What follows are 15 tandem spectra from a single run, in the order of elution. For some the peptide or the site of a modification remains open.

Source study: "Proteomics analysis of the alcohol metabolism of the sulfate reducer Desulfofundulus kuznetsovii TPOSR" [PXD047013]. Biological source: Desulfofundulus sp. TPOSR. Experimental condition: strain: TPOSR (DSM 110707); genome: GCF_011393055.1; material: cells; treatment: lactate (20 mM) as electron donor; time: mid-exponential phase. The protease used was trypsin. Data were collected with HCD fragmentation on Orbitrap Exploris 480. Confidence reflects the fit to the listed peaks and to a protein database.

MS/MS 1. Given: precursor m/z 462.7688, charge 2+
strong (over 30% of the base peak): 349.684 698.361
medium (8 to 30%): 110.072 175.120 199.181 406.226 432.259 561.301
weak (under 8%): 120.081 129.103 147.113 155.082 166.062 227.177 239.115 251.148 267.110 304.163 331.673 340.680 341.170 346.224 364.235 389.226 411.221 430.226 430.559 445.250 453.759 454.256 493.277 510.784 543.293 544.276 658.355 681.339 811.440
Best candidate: LLHEKER [0.99]
Precursor mass error: +4.5 ppm; Residues the ladder does not order: none
Ion assignments: 110.072 imm(H) | 175.120 y1 | 199.181 a2 | 227.177 b2 | 239.115 HE-CO internal | 267.110 HE internal | 304.163 y2 | 340.680 y5-H2O++ | 341.170 y5-NH3++ | 346.224 b3-H2O | 349.684 y5++ | 364.235 b3 | 406.226 y6++ | 432.259 y3 | 453.759 precursor-H2O++ | 454.256 precursor-NH3++ | 493.277 b4 | 543.293 y4-H2O | 544.276 y4-NH3 | 561.301 y4 | 681.339 y5-NH3 | 698.361 y5 | 811.440 y6

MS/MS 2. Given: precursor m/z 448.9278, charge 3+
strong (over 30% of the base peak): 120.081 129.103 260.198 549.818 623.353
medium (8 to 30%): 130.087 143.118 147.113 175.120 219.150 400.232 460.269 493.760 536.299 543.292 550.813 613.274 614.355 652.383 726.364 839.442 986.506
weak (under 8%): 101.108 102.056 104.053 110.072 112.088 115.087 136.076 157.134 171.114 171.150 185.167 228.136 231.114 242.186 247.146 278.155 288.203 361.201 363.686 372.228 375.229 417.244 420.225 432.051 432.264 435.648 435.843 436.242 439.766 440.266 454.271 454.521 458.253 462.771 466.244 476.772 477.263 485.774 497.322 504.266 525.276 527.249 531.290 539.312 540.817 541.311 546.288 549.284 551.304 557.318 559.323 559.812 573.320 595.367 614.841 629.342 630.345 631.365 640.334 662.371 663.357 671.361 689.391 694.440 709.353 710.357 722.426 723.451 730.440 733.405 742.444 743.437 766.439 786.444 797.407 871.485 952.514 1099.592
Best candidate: none found

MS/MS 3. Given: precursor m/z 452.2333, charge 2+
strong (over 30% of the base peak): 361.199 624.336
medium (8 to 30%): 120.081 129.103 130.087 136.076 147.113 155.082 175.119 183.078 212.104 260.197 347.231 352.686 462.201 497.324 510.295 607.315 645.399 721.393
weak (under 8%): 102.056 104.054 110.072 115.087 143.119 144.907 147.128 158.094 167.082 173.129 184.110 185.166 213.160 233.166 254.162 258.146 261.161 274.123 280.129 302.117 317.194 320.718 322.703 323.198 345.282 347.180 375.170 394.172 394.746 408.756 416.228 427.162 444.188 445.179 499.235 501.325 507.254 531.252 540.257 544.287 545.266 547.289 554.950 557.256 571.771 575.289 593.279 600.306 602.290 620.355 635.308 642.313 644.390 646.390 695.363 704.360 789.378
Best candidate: (pyro)-EAPNYSLK [0.75]
Ion assignments: 102.056 imm(E) | 129.103 y1-H2O | 130.087 y1-NH3 | 136.076 imm(Y) | 147.113 y1 | 155.082 a2 | 183.078 b2 | 184.110 PN-CO internal | 212.104 PN internal | 260.197 y2 | 280.129 b3 | 347.231 y3 | 352.686 y6-NH3++ | 361.199 y6++ | 375.170 PNY internal | 394.172 b4 | 462.201 PNYS internal | 510.295 y4 | 575.289 PNYSL internal | 607.315 y5-NH3 | 624.336 y5 | 704.360 y6-NH3 | 721.393 y6

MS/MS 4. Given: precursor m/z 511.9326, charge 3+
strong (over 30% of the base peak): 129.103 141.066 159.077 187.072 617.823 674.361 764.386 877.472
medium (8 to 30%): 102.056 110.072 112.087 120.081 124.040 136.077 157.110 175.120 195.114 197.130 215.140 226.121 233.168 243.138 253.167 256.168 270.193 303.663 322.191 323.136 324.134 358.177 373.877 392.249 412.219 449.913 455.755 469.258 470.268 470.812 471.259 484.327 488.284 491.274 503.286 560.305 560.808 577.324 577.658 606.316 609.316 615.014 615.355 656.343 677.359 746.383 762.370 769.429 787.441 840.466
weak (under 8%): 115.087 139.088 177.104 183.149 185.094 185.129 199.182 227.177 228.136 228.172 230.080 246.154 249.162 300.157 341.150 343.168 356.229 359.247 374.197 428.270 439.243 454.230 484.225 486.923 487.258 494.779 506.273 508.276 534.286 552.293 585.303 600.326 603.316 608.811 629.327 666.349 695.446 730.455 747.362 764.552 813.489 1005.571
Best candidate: GELN(deam)NKISAHFFR [0.65] / GELNN(deam)KISAHFFR [0.35]
The doubt is over which residue is modified.
Ion assignments (best match): 102.056 imm(E) | 110.072 imm(H) | 112.087 imm(R-NH3) | 120.081 imm(F) | 157.110 y1-H2O | 159.077 a2 | 175.120 y1 | 187.072 b2 | 230.080 N(deam)N internal | 300.157 b3 | 303.663 y4++ | 322.191 y2 | 356.229 NKI internal | 358.177 N(deam)NK internal | 412.219 y10+++ | 439.243 y7++ | 449.913 y11+++ | 469.258 y3 | 471.259 LN(deam)NK internal | 494.779 y8-NH3++ | 503.286 y8++ | 560.305 y9++ | 560.808 y9++ 13C | 606.316 y4 | 608.811 y10-H2O++ | 609.316 y10-NH3++ | 617.823 y10++ | 674.361 y11++ | 677.359 y5 | 746.383 y6-H2O | 747.362 y6-NH3 | 764.386 y6 | 877.472 y7 | 1005.571 y8

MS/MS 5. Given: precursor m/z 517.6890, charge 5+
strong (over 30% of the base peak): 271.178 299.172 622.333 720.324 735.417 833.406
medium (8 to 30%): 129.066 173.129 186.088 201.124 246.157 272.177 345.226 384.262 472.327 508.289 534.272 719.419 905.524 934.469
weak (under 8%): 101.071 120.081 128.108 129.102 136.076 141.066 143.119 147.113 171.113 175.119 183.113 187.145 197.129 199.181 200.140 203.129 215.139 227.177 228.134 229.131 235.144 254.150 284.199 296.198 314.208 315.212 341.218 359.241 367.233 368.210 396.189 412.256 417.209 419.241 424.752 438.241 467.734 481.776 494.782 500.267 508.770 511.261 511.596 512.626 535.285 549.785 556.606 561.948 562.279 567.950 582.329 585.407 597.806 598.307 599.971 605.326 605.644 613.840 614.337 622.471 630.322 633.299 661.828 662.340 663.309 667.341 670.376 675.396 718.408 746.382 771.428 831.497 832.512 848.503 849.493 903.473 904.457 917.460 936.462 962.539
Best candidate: RATPVPPFMQEIIAAGGLINYVAR [0.90]
Precursor mass error: +3.5 ppm; Residues the ladder does not order: R1-P7, F8-A15
Ion assignments: 101.071 imm(Q) | 120.081 imm(F) | 136.076 imm(Y) | 175.119 y1 | 186.088 AGG internal | 228.134 GGL internal | 229.131 y2-NH3 | 246.157 y2 | 284.199 GLI internal | 299.172 AGGL internal | 341.218 LIN internal | 345.226 y3 | 368.210 y6++ | 424.752 y7++ | 481.776 y9++ | 508.289 y4 | 622.333 y5 | 719.419 b7 | 735.417 y6 | 848.503 y7 | 905.524 y8 | 962.539 y9

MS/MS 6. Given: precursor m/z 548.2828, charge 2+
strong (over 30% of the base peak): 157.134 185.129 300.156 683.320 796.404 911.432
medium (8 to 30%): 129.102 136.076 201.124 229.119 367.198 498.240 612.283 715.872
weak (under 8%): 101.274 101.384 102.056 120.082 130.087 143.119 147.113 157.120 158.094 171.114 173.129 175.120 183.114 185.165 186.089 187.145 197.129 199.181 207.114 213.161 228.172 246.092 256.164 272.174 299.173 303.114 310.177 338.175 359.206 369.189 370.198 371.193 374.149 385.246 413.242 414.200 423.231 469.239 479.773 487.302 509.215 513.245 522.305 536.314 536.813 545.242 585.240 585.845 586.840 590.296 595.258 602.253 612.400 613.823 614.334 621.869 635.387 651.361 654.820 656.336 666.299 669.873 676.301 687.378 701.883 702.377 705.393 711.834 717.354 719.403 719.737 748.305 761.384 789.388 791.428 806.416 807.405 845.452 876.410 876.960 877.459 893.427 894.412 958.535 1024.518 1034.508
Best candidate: ALDLANMGYK [0.99]
Precursor mass error: +7.3 ppm; Residues the ladder does not order: none
Ion assignments: 129.102 y1-H2O | 130.087 y1-NH3 | 136.076 imm(Y) | 147.113 y1 | 157.134 a2 | 158.094 AN-CO internal | 185.129 b2 | 186.089 AN internal | 201.124 LD-CO internal | 229.119 LD internal | 246.092 NM internal | 299.173 LAN internal | 300.156 b3 | 303.114 NMG internal | 310.177 y2 | 367.198 y3 | 374.149 ANMG internal | 385.246 a4 | 413.242 b4 | 414.200 DLAN internal | 498.240 y4 | 595.258 y5-NH3 | 612.283 y5 | 666.299 y6-NH3 | 683.320 y6 | 796.404 y7 | 893.427 y8-H2O | 894.412 y8-NH3 | 911.432 y8 | 1024.518 y9

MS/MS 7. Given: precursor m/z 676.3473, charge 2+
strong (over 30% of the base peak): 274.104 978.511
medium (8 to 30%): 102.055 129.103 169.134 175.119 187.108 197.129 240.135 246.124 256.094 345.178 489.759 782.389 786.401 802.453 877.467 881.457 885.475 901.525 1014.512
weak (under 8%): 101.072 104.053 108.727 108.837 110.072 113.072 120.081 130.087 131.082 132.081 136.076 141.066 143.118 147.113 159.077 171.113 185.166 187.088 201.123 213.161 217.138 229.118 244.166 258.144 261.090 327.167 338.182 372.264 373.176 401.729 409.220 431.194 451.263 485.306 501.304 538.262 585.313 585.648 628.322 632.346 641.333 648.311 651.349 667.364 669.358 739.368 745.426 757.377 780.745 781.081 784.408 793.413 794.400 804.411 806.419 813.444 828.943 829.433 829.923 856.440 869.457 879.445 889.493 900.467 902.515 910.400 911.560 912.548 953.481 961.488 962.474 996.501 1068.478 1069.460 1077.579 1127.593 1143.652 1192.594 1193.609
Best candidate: ASN(deam)VPVMLEAYR isolated at M+1 [0.90]
Residues the ladder does not order: A1-S2
Ion assignments: 102.055 imm(E) | 104.053 imm(M) | 131.082 a2 | 136.076 imm(Y) | 141.066 b2-H2O | 159.077 b2 | 169.134 VP-CO internal | 175.119 y1 | 197.129 VP internal | 256.094 b3-H2O | 274.104 b3 | 338.182 y2 | 345.178 a4 | 373.176 b4 | 409.220 y3 | 489.759 y8++ | 538.262 y4 | 641.333 PVMLEA internal | 651.349 y5 | 782.389 y6 | 881.457 y7 | 961.488 y8-NH3 | 978.511 y8 | 1077.579 y9

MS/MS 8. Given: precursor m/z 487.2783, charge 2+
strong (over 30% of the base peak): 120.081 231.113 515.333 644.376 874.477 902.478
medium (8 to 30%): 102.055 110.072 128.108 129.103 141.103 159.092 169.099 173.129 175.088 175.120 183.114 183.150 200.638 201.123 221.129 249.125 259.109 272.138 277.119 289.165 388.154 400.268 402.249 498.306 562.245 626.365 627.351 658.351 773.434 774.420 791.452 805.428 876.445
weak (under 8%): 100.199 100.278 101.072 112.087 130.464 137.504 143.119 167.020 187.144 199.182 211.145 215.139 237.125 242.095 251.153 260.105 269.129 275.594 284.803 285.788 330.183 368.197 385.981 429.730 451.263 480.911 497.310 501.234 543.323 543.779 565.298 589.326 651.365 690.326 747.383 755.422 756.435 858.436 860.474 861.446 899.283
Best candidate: VT(-h2o)FELLNR [0.80] / VTFE(-h2o)LLNR [0.05]
The doubt is over which residue is modified.
Ion assignments (best match): 102.055 imm(E) | 112.087 imm(R-NH3) | 120.081 imm(F) | 175.120 y1 | 183.114 b2 | 272.138 y2-NH3 | 289.165 y2 | 330.183 b3 | 402.249 y3 | 498.306 y4-NH3 | 515.333 y4 | 626.365 y5-H2O | 627.351 y5-NH3 | 644.376 y5 | 773.434 y6-H2O | 774.420 y6-NH3 | 791.452 y6 | 874.477 y7

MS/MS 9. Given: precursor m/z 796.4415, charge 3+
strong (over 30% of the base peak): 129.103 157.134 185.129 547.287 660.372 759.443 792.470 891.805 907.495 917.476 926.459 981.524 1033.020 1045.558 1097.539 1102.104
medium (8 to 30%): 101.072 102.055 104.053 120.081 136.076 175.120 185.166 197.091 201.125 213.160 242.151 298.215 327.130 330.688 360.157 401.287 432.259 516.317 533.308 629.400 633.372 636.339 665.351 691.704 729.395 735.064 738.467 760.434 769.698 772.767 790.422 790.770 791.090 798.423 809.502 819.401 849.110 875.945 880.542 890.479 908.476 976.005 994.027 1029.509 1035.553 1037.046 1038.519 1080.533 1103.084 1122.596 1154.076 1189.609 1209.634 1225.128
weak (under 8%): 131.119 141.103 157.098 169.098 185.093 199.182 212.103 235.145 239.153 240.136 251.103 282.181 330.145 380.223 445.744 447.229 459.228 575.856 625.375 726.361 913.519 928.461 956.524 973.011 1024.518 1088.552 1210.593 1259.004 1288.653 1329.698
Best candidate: ALLQKPREEISSQDYLDLLR [0.99]
Precursor mass error: +7.1 ppm; Residues the ladder does not order: A1-L2, P6-E8
Ion assignments: 101.072 imm(Q) | 102.055 imm(E) | 136.076 imm(Y) | 157.134 a2 | 175.120 y1 | 185.129 b2 | 201.125 IS internal | 242.151 LQ internal | 298.215 b3 | 401.287 y3 | 445.744 y7-NH3++ | 516.317 y4 | 533.308 b9++ | 629.400 y5 | 633.372 b11++ | 726.361 y12++ | 735.064 y18+++ | 790.422 precursor-H2O+++ | 790.770 precursor-NH3+++ | 792.470 y6 | 798.423 b14++ | 890.479 y7-NH3 | 907.495 y7 | 908.476 y15-H2O++ | 917.476 y15++ | 973.011 y16-NH3++ | 981.524 y16++ | 994.027 b17++ | 1035.553 y8 | 1037.046 y17-NH3++ | 1045.558 y17++ | 1102.104 y18++ | 1122.596 y9 | 1209.634 y10

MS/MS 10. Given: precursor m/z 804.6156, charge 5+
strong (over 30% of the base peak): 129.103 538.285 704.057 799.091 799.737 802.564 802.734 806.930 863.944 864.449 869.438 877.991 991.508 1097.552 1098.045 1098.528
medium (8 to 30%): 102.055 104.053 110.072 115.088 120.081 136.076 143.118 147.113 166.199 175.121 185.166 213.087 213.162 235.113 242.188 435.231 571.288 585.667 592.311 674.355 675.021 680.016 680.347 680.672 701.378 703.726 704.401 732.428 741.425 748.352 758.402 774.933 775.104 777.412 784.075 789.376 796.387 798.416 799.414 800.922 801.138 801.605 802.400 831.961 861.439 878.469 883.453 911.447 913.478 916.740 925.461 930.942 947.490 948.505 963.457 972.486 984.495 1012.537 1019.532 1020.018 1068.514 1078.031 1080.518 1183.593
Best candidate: VLKPLD(me)TFEQYKGMTTDPDVNPNYIRPKQFM(ox)FR [0.15] / VLKPLDTFEQYKGMTTD(me)PDVNPNYIRPKQFM(ox)FR [0.10] / VLKPLDTFE(me)QYKGMTTDPDVNPNYIRPKQFM(ox)FR [0.05]
The doubt is over which residue is modified.
Ion assignments (best match): 102.055 imm(E) | 104.053 imm(M) | 120.081 imm(F) | 136.076 imm(Y) | 175.121 y1 | 185.166 a2 | 213.162 b2 | 235.113 y3++ | 538.285 y12+++ | 680.016 y16+++ | 680.347 y16+++ 13C | 701.378 y10++ | 758.402 y11++ | 774.933 y12-CH4SO++ | 798.416 y12-NH3++ | 806.930 y12++ | 863.944 y13++ | 864.449 y13++ 13C | 883.453 b15++ | 913.478 y14++ | 925.461 b16-NH3++ | 991.508 b17++ | 1019.532 y16++ | 1068.514 y17-NH3++ | 1097.552 b19++ | 1098.045 b19++ 13C

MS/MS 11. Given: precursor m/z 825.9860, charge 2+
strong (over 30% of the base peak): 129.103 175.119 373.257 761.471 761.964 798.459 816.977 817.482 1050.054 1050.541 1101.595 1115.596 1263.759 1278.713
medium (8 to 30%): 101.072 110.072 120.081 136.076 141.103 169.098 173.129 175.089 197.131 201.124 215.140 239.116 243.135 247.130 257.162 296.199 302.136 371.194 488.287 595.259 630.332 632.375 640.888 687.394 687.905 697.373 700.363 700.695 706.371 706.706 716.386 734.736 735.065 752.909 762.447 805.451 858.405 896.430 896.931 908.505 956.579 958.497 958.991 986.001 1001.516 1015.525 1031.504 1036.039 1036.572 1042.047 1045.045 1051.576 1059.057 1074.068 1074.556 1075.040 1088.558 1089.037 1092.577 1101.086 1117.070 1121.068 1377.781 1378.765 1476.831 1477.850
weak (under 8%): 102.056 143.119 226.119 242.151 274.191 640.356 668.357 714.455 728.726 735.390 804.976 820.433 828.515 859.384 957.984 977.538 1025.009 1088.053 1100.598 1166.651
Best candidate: unassigned

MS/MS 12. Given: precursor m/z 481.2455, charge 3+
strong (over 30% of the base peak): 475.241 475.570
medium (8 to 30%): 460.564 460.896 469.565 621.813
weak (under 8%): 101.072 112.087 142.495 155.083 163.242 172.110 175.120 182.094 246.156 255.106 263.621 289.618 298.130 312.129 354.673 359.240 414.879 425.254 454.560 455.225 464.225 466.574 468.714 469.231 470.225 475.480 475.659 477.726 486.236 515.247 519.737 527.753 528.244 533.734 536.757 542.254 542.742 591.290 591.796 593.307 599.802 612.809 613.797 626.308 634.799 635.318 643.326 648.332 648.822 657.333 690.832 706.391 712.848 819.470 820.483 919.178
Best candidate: QAGLTNIFAELAR with a potassium ion in place of a proton (+37.956 Da); the site is not settled [0.90]
Ion assignments: 101.072 a1 | 112.087 imm(R-NH3) | 172.110 a2 | 175.120 y1 | 182.094 b2-H2O | 246.156 y2 | 255.106 y4-NH3++ | 263.621 y4++ | 359.240 y3 | 414.879 y11+++ | 475.241 precursor-H2O+++ | 475.570 precursor-NH3+++ | 477.726 y8-NH3++ | 486.236 y8++ | 527.753 y9-H2O++ | 528.244 y9-NH3++ | 536.757 y9++ | 593.307 y10++ | 612.809 y11-H2O++ | 621.813 y11++ | 648.332 y12-H2O++ | 648.822 y12-NH3++ | 657.333 y12++

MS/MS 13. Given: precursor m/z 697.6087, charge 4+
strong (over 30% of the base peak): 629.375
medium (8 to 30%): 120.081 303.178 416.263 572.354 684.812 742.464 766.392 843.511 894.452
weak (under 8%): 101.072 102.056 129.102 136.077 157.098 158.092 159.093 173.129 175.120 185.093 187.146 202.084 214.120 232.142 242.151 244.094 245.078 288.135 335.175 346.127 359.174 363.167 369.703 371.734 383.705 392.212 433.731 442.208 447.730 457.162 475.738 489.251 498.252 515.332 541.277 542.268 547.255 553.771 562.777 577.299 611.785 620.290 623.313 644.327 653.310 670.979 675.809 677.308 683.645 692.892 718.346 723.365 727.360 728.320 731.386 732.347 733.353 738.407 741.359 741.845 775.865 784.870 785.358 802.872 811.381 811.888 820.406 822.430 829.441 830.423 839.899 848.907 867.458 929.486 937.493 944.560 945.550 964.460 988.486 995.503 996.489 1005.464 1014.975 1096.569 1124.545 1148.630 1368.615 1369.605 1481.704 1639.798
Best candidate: unidentified

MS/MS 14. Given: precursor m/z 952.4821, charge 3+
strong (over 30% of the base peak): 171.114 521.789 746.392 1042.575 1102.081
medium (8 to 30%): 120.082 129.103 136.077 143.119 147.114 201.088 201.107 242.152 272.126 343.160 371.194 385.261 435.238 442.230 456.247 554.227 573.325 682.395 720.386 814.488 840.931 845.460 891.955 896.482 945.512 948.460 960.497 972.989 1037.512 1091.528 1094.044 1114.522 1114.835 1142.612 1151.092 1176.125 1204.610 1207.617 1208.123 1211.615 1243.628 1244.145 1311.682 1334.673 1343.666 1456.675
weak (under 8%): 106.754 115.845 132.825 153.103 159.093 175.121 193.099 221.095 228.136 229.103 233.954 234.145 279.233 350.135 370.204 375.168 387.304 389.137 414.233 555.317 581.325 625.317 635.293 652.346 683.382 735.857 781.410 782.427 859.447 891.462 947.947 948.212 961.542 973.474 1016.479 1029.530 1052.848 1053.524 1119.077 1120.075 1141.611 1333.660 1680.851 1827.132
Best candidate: AVAEALNLEYTPLHE(me)VMDVPVDLM(ox)R [0.55] / AVAEALNLEYTPLHEVMD(me)VPVDLM(ox)R [0.10]
The doubt is over which residue is modified.
Ion assignments (best match): 136.077 imm(Y) | 143.119 a2 | 153.103 b2-H2O | 171.114 b2 | 175.121 y1 | 242.152 b3 | 272.126 AEA internal | 371.194 b4 | 414.233 y7-H2O++ | 435.238 y3 | 442.230 b5 | 555.317 b6 | 682.395 y6-CH4SO | 735.857 y12++ | 746.392 y6 | 840.931 y14++ | 845.460 y7 | 891.462 y15++ | 960.497 y8 | 972.989 y16++ | 1037.512 y17++ | 1091.528 y9 | 1094.044 y18++ | 1207.617 y20++ | 1208.123 y20++ 13C | 1333.660 y11 | 1334.673 y23-NH3++ | 1680.851 y14

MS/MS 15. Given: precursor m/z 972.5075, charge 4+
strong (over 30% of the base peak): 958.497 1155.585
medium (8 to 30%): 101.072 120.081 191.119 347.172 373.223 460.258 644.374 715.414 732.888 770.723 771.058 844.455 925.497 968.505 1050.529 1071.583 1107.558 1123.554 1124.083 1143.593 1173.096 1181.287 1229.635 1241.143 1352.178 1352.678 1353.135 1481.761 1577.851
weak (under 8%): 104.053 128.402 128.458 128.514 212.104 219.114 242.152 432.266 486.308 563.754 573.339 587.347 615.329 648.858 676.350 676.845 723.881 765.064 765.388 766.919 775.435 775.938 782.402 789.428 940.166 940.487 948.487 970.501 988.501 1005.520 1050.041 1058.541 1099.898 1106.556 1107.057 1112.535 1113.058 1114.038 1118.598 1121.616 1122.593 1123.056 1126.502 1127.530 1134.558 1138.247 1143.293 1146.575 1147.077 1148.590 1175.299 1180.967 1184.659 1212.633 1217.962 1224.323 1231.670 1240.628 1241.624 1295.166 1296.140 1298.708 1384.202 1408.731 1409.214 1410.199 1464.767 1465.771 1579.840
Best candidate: FADILKNHPVTGQGLPNYGTNVLMNVINEAGTLPTR with a sodium ion in place of a proton (+21.982 Da); the site is not settled [0.40]
Ion assignments: 101.072 imm(Q) | 104.053 imm(M) | 120.081 imm(F) | 191.119 a2 | 219.114 b2 | 373.223 y3 | 486.308 y4 | 587.347 y5 | 644.374 y6 | 715.414 y7 | 844.455 y8 | 940.487 y9-H2O | 958.497 y9 | 1058.541 b9 | 1071.583 y10 | 1134.558 b32+++ | 1240.628 b11-H2O | 1241.624 b11-NH3 | 1408.731 b26++